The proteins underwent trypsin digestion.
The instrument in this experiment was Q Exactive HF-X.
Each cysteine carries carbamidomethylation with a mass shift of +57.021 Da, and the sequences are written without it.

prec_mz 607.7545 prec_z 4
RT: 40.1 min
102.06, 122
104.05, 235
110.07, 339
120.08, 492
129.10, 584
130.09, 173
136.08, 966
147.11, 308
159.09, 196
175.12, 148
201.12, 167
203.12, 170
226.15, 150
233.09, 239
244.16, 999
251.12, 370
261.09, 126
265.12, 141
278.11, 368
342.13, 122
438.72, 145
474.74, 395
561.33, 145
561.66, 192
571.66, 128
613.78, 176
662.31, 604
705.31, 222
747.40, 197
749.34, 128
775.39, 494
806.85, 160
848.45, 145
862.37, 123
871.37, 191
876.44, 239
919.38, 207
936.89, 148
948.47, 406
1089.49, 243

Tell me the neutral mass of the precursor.
2426.989 Da, which is the difference m/z − 1.00728 multiplied by 4.

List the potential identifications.
YNMFMEDAEAHGIGEHNFCR - 99%

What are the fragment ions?
175.12 y1, 862.37 y6, 919.38 y7, 1089.49 y9, 613.78 y10^2+, 749.34 y13^2+, 806.85 y14^2+, 871.37 y15^2+, 936.89 y16^2+, 278.11 b2, 705.31 y12-NH3^2+, 261.09 b2-NH3, 102.06 imm(E), 104.05 imm(M), 110.07 imm(H), 120.08 imm(F), 136.08 imm(Y)

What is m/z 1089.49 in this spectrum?
m/z 1089.49 is due to y9, that is, the last 9 residues (GIGEHNFCR), charge 1+.